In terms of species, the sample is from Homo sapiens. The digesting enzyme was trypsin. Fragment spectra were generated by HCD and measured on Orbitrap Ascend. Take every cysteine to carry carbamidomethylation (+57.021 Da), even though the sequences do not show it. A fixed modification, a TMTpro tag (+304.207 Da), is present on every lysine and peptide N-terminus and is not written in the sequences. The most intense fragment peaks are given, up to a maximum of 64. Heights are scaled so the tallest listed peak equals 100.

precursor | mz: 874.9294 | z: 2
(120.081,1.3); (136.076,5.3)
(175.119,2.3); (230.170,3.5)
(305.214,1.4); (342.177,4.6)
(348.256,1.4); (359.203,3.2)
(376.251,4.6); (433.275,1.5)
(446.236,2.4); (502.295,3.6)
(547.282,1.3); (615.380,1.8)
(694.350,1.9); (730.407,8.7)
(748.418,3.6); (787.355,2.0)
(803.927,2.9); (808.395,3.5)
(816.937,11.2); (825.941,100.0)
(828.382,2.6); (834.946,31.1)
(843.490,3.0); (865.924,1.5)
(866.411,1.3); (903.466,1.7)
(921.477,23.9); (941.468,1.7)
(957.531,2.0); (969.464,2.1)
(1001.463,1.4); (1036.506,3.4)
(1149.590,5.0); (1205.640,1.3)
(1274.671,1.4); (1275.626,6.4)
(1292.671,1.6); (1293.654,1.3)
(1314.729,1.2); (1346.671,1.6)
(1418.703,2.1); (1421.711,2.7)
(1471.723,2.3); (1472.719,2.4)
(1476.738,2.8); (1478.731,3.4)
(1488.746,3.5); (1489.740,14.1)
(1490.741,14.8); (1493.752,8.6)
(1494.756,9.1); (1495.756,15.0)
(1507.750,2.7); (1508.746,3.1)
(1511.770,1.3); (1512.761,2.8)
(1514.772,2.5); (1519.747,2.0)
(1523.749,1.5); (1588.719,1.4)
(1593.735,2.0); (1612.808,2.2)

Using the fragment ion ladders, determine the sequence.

Charge 2+ and m/z 874.9294 put the neutral mass of the precursor at 1747.844 Da.

y ladder (C-terminus first), start = water + proton (19.018):
y1 175.119: +156.101 = R
y3 359.203: +184.084 = a mass that would fit P + S
y4 446.236: +87.033 = S
y5 547.282: +101.046 = T
y6 694.350: +147.068 = F
y7 808.395: +114.045 = N
y8 921.477: +113.082 = L/I
y9 1036.506: +115.029 = D
y10 1149.590: +113.084 = L/I
Final y -> MH+: 599.26 = an open gap

b ladder from the N-terminus, baseline proton = 1.007:
b1 376.251: +375.244 = A with the terminal +304.21
b2 433.275: +57.024 = G
b 828.382: +395.107 = an open gap
b 941.468: +113.086 = L/I

Joining the ladders at b 433.275 and y 1149.590: 166.99 = S(+79.97)

The steps fix AGS[+79.9663]LDLNFTS(184.084 Da)R, where a mass stands for residues that they leave open. Read L as L or I.

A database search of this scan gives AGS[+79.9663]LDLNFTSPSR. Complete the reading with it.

- PS: calculated 184.085, observed 184.084
Its calculated mass is 1747.847 Da, and the precursor gives 1747.844.

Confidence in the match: near certain
Peak identities:
* 120.081 = immonium F
* 175.119 = y(1)
* 305.214 = whole tag
* 342.177 = y(3)-NH3
* 348.256 = a(1)
* 359.203 = y(3)
* 376.251 = b(1)
* 433.275 = b(2)
* 446.236 = y(4)
* 502.295 = b(3)-H3PO4
* 547.282 = y(5)
* 615.380 = b(4)-H3PO4
* 694.350 = y(6)
* 730.407 = b(5)-H3PO4
* 808.395 = y(7)
* 825.941 = parent-H3PO4^2+
* 828.382 = b(5)
* 843.490 = b(6)-H3PO4
* 865.924 = parent-H2O^2+
* 866.411 = parent-NH3^2+
* 903.466 = y(8)-H2O
* 921.477 = y(8)
* 941.468 = b(6)
* 957.531 = b(7)-H3PO4
* 1036.506 = y(9)
* 1149.590 = y(10)
* 1205.640 = b(9)-H3PO4
* 1275.626 = y(12)-H3PO4
* 1292.671 = b(10)-H3PO4